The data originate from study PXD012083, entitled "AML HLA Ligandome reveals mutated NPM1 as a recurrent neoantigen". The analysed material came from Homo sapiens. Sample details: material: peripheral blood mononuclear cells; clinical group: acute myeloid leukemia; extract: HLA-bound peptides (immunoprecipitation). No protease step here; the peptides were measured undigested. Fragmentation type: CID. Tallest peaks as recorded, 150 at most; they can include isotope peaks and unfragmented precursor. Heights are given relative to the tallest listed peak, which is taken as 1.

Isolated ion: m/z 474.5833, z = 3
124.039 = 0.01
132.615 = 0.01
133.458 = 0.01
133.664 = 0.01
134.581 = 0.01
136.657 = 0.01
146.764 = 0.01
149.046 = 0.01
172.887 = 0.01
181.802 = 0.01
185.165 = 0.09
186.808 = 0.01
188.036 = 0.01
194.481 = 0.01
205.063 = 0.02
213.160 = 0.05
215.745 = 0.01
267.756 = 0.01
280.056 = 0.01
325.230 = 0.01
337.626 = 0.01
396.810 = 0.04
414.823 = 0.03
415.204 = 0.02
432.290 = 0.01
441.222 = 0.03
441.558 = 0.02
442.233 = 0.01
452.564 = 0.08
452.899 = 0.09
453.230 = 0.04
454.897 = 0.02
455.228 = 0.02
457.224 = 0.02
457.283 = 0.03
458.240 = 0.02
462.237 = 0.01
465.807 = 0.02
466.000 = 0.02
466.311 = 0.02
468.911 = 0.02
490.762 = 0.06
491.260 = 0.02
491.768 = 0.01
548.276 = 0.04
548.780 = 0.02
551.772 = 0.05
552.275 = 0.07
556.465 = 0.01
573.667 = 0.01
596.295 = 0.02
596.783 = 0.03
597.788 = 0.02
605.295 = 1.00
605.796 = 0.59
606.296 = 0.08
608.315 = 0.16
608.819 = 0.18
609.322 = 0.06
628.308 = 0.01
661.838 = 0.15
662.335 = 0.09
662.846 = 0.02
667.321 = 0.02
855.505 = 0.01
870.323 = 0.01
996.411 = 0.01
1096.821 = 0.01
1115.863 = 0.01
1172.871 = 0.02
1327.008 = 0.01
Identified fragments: 605.295 (b5), 661.838 (y10++), 185.165 (a2), 662.335 (y10++ M+1), 606.296 (b5 M+1), 490.762 (y7++), 213.160 (b2), 548.276 (y8++), 596.783 (y9-NH3++), 548.780 (y8++ M+1), 596.295 (y9-H2O++), 468.911 (prec-NH3+++), 491.260 (y7++ M+1), 442.233 (b4)
Best candidate: VINDYHFRMVK (98%)
Elemental formula: C65H100N18O16S
Calculated monoisotopic mass: 1420.7285 Da
Mass error: -0.3 ppm
Intensity explained: 45%
Protein: Gamma-interferon-inducible protein 16 (IFI16, Q16666)
Location: 16-26
Taxon: Homo sapiens
Observed mass: 1420.728 Da